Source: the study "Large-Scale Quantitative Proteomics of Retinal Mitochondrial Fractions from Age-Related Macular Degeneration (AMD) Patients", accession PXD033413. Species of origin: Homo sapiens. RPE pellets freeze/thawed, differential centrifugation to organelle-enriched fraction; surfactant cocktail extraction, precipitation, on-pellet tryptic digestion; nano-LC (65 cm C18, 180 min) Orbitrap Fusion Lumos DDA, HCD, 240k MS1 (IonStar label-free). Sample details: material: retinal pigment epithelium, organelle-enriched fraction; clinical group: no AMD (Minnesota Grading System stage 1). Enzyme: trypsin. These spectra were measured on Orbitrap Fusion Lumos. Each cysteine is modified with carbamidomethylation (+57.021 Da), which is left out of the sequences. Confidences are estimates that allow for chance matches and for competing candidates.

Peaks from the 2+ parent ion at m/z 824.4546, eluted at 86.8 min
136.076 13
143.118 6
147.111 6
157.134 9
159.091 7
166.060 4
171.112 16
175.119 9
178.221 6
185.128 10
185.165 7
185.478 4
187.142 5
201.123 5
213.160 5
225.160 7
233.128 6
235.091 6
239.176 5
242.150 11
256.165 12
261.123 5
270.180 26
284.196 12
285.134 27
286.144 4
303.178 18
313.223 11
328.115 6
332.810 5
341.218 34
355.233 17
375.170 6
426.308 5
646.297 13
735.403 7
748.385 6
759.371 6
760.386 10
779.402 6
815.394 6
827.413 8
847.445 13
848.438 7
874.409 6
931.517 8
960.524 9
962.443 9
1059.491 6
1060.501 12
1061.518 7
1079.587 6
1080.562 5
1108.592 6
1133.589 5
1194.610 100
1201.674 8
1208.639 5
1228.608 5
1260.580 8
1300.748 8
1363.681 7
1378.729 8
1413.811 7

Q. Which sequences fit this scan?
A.
1) VAVAIPNRPPDAVLTD: very high, 99%

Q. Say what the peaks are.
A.
143.118 → a2+
171.112 → b2+
235.091 → y2+
242.150 → AVA internal
270.180 → b3+
284.196 → VAI internal
313.223 → a4+
341.218 → b4+
355.233 → AVAI internal
827.413 → y8+
1194.610 → y11+
1201.674 → b12+
1378.729 → y13+
1413.811 → b14+

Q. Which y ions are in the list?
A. y2, y8, y11 and y13.

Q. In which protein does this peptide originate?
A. Peroxisomal multifunctional enzyme type 2 (HSD17B4, P51659), residues 480 to 495.

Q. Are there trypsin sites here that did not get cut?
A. Missed cleavages: none.